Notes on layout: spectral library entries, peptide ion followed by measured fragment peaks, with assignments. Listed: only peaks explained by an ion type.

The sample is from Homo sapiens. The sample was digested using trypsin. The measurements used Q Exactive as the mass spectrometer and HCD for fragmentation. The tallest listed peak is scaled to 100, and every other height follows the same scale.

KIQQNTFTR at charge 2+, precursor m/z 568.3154
120.081 6 imm. F
175.119 27 y1+
242.186 9 b2+
370.244 6 b3+
438.720 8 y7-H2O++
524.281 8 y4+
559.308 5 precursor-H2O++
559.802 24 precursor-NH3++
638.326 20 y5+
766.386 34 y6+
877.417 20 y7-NH3+
894.442 100 y7+
1007.527 50 y8+
Conf.: 99%